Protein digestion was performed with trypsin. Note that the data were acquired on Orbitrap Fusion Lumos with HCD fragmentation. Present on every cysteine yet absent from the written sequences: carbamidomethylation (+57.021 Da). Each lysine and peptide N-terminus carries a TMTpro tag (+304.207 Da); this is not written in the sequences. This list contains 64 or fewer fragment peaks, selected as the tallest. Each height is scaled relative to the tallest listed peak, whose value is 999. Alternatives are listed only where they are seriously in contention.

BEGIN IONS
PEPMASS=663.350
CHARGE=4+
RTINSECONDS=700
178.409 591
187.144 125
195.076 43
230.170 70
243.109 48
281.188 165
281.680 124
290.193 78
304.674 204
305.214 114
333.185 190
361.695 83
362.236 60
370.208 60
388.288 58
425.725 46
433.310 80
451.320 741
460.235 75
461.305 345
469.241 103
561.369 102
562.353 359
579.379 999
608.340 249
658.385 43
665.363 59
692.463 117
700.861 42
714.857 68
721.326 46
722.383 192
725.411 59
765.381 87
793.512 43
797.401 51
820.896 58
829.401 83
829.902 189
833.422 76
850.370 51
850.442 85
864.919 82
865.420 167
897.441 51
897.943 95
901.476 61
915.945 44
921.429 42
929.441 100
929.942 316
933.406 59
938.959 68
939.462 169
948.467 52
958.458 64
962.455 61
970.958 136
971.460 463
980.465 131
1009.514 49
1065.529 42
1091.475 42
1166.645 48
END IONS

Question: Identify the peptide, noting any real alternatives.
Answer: GVM[+15.9949]GGQSAGPQHTEAETIQK
Match confidence: 99%

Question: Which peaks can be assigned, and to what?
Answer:
243.109 internal-GGQ
281.680 y2-NH3^2
290.193 y2^2
305.214 tag ion
362.236 b1
433.310 a2
451.320 y1
461.305 b2
561.369 y2-H2O
562.353 y2-NH3
579.379 y2
608.340 b3
658.385 b5-CH4SO
665.363 b4
692.463 y3
722.383 b5
793.512 y4
829.401 b14^2
833.422 b6-NH3
850.442 b6
864.919 b15^2
865.420 b15^2+i
929.441 b16^2
970.958 b17-H2O^2
971.460 b17-NH3^2
1065.529 b9

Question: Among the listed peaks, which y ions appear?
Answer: y1, y2, y3 and y4.